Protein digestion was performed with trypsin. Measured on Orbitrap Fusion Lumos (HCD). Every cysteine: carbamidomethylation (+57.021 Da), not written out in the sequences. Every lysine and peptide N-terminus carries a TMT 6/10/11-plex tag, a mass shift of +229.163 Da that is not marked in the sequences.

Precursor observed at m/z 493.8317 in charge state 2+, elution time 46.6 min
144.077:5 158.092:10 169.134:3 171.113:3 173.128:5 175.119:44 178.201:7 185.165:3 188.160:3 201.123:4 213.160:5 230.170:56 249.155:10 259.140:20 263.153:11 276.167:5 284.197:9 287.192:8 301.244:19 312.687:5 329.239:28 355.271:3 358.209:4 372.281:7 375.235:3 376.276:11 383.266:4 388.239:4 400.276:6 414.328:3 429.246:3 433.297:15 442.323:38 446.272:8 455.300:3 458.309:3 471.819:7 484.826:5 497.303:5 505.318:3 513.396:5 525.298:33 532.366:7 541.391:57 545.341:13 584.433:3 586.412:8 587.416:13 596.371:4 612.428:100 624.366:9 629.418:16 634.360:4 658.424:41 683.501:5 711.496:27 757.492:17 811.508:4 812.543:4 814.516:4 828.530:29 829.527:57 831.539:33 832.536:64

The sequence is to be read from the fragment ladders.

The precursor has m/z 493.8317 and charge 2+, which gives a neutral mass of 985.649 Da.

y fragments, read from the C-terminus, starting with one water and one proton (19.018):
y1 175.119: +156.101 = R
y2 276.167: +101.048 = T
y3 375.235: +99.068 = V
y4 446.272: +71.037 = A
y5 545.341: +99.069 = V
y6 658.424: +113.083 = L/I
End of the y ladder to MH+: 328.23 = V with the terminal +229.16

For the b series, read from the N-terminus and start from a proton (1.007):
b1 329.239: +328.232 = V with the terminal +229.16
b2 442.323: +113.084 = L/I
b3 541.391: +99.068 = V
b4 612.428: +71.037 = A
b5 711.496: +99.068 = V
b6 812.543: +101.047 = T
From the final b ion to the whole peptide (MH+ minus water): 156.10 = R

The peptide matched here is VLVAVTR; its mass is calculated as 985.649 Da. Note that the steps do not separate L from I.

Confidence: very high
Marked peaks: y1-NH3+ 158.092; int(VA) 171.113; int(VT-CO) 173.128; y1+ 175.119; int(LV-CO) 185.165; int(VT) 201.123; int(LV) 213.160; intact tag 230.170; y2-NH3+ 259.140; y2+ 276.167; int(LVA) 284.197; a1+ 301.244; b1+ 329.239; y3-NH3+ 358.209; y3+ 375.235; int(LVAV) 383.266; a2+ 414.328; y4-NH3+ 429.246; b2+ 442.323; y4+ 446.272; precursor-H2O++ 484.826; a3+ 513.396; b3+ 541.391; y5+ 545.341; a4+ 584.433; b4+ 612.428; y6+ 658.424; a5+ 683.501; b5+ 711.496; b6+ 812.543
Likely also present: GTHVIIPVGK, 3+, precursor 493.65. Ions: y1+ 376.276; b2+ 388.239; y2+ 433.297; b3+ 525.298; y3+ 532.366; b4+ 624.366; y4+ 629.418